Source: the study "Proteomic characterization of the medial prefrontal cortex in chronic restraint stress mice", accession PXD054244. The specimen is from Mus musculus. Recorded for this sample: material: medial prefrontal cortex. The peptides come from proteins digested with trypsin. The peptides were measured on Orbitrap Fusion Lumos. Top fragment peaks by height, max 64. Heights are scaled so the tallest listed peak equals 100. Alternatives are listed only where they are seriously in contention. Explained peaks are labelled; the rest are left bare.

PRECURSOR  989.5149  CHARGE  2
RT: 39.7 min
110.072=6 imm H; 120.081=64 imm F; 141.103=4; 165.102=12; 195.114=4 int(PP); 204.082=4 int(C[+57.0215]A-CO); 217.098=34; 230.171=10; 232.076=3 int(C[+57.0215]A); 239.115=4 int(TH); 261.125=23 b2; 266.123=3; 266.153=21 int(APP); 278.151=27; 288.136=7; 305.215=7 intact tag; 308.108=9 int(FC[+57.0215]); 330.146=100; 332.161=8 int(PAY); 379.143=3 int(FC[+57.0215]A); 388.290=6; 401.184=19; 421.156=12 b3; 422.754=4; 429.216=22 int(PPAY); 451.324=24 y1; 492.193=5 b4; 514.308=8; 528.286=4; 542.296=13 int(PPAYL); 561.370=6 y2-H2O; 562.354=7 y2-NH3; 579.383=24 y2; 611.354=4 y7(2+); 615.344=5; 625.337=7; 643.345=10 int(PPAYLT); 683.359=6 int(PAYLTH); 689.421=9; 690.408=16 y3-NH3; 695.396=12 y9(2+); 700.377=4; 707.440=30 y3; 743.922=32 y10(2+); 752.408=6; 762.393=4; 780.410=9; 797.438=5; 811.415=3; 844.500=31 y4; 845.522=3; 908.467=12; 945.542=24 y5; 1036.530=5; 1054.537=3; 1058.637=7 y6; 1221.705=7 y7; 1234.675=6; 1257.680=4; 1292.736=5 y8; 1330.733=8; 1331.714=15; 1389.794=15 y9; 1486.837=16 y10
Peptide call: [+42.0106]-AFC[+57.0215]APPAYLTHQQK[+304.2071]
How sure: high, 99%
Calculated monoisotopic mass: 1977.0103 Da
Matched intensity: 58%
Bonds covered: 12 of 13
Taxon: Mus musculus
Precursor neutral mass: 1977.015 Da
Order taken from the database: A1-F2